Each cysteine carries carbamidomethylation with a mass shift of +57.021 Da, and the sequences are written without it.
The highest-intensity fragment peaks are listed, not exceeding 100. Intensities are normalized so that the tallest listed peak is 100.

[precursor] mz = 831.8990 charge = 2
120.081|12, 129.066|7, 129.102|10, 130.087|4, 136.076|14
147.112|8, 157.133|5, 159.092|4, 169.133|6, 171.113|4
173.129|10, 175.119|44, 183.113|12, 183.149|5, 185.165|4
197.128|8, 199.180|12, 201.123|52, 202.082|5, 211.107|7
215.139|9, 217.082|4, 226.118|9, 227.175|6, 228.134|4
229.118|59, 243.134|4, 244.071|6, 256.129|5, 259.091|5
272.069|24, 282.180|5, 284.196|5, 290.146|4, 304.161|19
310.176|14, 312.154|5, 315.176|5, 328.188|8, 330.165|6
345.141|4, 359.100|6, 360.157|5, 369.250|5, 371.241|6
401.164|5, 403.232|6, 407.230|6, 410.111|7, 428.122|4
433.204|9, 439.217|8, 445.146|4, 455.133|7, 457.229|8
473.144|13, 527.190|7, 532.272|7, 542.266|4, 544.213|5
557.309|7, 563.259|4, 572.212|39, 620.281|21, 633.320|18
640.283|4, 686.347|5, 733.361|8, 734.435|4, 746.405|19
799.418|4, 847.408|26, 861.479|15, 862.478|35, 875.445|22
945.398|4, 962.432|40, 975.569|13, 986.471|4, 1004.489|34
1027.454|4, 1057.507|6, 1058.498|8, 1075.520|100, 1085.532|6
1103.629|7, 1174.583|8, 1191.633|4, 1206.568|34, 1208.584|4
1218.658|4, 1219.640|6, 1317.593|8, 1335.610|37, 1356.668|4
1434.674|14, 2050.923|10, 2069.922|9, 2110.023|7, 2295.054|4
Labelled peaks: y(1) (175.119), LT-18 internal (197.128), a(2) (201.123), b(2)-18 (211.107), LT internal (215.139), b(2) (229.118), EL internal (243.134), EE internal (259.091), y(2) (304.161), b(3)-18 (310.176), TVE-18 internal (312.154), b(3) (328.188), TVE internal (330.165), VEM internal (360.157), y(3) (433.204), b(4)-18 (439.217), b(4) (457.229), y(4) (532.272), y(5) (633.320), y(6) (746.405), y(7) (875.445), y(8)-18 (986.471), y(8) (1004.489), y(9)-18 (1057.507), y(9)-17 (1058.498), y(9) (1075.520), y(10) (1206.568), y(11)-18 (1317.593), y(11) (1335.610), y(12) (1434.674)
ID: EVVEMAEELTVEER
Estimated probability: 0.99
Next best: none
Mods: none; Calculated mass: 1661.7818 Da; Mass error: +1.0 ppm; Intensity explained: 49%; Bonds covered: 12 of 13; Protein: 14-3-3 epsilon (Q9U491); Location: 29-42; Taxon: Schistosoma mansoni; Measured neutral mass: 1661.783 Da; Order not fixed by the main ion series: E1-V2

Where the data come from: Sample origin: Schistosoma mansoni. Sample details: material: male posterior third (back end); time: adult, 45 days after mouse infection; sex: male. Proteolytic enzyme: trypsin.